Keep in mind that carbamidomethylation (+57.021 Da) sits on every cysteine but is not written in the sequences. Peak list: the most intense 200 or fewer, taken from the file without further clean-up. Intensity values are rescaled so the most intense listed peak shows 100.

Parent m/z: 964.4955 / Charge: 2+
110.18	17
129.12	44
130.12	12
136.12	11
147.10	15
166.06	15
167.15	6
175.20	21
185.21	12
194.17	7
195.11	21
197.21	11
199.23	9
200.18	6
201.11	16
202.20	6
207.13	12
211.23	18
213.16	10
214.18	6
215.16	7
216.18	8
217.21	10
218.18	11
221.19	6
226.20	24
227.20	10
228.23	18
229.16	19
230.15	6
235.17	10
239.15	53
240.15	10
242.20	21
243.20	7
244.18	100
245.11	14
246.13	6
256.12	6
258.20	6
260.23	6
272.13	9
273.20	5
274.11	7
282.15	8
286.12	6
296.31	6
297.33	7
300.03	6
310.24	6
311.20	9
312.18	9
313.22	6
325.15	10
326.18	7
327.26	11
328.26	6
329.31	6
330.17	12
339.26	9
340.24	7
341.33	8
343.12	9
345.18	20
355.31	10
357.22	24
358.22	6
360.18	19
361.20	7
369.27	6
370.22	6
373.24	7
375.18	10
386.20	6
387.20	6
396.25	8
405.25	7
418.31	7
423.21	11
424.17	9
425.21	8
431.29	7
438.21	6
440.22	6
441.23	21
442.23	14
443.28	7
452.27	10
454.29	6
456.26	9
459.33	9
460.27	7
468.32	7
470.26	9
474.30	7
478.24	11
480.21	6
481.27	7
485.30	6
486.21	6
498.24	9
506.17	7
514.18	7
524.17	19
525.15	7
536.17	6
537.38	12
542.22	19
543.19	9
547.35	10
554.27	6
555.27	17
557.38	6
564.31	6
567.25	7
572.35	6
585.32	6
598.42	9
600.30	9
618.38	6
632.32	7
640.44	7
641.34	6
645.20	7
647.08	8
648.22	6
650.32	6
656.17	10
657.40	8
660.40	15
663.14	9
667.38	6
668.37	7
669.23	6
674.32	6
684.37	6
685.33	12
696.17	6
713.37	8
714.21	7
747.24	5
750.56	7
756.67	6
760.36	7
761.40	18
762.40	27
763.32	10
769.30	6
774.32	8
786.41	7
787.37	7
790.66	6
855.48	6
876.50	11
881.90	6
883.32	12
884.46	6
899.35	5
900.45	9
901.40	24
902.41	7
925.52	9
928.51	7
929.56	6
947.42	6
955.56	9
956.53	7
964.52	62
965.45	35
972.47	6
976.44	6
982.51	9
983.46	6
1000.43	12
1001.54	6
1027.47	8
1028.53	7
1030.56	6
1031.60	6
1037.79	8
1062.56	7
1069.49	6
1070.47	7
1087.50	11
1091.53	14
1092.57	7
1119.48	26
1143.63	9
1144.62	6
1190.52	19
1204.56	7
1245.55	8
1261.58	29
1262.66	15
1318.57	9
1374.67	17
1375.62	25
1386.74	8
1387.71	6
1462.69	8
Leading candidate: HTSDTPFDVSKLNELPK (99%)
Modified residues: none | Monoisotopic mass: 1926.9687 Da | Share of listed intensity explained: 25% | From protein: L-asparaginase 2 (ansB, P00805) | Protein positions: 219-235 | Taxon: Escherichia coli | Order not shown by the fragments: H1-T2, P6-F7, N13-E14
Peak identities: [(147.10, "y1"), (244.18, "y2"), (357.22, "y3"), (600.30, "y5"), (713.37, "y6"), (928.51, "y8"), (1386.74, "y12"), (239.15, "b2"), (326.18, "b3"), (441.23, "b4"), (542.22, "b5"), (786.41, "b7"), (901.40, "b8"), (1000.43, "b9"), (1087.50, "b10"), (129.12, "y1-H2O"), (226.20, "y2-H2O"), (339.26, "y3-H2O"), (468.32, "y4-H2O"), (221.19, "b2-H2O"), (423.21, "b4-H2O"), (524.17, "b5-H2O"), (982.51, "b9-H2O"), (1069.49, "b10-H2O"), (211.23, "a2"), (972.47, "a9"), (955.56, "parent-H2O²⁺"), (358.22, "y3+i"), (525.15, "b5-H2O+i"), (543.19, "b5+i"), (902.41, "b8+i"), (983.46, "b9-H2O+i"), (1001.54, "b9+i"), (1387.71, "y12+i")]

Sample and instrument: In terms of species, the sample is from Escherichia coli. The proteins underwent trypsin digestion. Instrument: Orbitrap Fusion Lumos; fragmentation: HCD. Fragment masses are of low resolution, good to about 0.5 m/z.